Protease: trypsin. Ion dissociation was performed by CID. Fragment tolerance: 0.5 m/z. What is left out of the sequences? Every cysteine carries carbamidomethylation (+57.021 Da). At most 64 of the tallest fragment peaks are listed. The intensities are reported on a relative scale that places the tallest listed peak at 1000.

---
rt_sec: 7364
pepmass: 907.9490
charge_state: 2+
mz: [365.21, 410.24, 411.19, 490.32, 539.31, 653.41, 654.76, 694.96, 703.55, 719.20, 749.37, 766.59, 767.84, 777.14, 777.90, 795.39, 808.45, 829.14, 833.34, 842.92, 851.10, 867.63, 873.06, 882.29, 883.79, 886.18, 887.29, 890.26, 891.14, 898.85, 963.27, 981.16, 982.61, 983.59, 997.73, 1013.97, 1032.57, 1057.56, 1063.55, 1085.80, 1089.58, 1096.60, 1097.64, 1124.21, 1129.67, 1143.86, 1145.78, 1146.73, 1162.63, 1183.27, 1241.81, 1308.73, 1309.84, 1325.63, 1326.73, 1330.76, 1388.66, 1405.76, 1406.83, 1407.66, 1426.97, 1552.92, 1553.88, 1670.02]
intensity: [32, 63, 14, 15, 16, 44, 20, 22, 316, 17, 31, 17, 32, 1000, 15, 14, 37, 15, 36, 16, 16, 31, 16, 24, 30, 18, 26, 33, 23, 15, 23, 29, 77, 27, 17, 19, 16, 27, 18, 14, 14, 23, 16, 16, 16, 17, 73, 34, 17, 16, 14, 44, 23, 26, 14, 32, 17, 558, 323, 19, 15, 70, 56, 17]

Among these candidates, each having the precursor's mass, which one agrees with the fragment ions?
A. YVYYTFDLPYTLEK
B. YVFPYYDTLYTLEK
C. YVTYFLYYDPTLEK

The peptide is YVFPYYDTLYTLEK (B).

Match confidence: confident, 99%
Fragment annotation:
410.24: b3
411.19: b3 isotope
653.41: y5
703.55: y11^2+
777.14: y12^2+
833.34: b6
867.63: y7
982.61: y8
983.59: y8 isotope
1145.78: y9
1146.73: y9 isotope
1162.63: b9
1308.73: y10
1309.84: y10 isotope
1325.63: b10
1326.73: b10 isotope
1405.76: y11
1406.83: y11 isotope
1552.92: y12
1553.88: y12 isotope